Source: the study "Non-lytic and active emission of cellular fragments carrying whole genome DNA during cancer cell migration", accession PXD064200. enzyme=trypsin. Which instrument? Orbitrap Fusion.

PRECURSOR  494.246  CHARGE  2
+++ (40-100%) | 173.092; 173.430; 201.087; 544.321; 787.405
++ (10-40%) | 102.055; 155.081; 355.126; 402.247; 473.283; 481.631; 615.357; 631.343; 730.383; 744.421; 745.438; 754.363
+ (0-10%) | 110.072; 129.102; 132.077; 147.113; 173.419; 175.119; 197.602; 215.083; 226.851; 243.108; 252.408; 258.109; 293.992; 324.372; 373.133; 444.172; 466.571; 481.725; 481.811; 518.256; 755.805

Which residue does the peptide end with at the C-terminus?
Arginine, i.e. R.

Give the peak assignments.
y1 = 175.119, y3 = 402.247, y4 = 473.283, y5 = 544.321, y6 = 615.357, y7 = 730.383, y8 = 787.405, b2 = 201.087, b3 = 258.109, b4 = 373.133, b5 = 444.172, b4-H2O = 355.126, a2 = 173.092, Imm-E = 102.055

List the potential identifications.
AEGDAAALNR (confidence 99%)

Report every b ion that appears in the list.
b2, b3, b4 and b5.

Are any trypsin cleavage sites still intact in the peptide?
None were missed.

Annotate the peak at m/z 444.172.
m/z 444.172 is labelled b5, which refers to the first 5 residues (AEGDA), charge 1+.

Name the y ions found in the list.
y1, y3, y4, y5, y6, y7 and y8.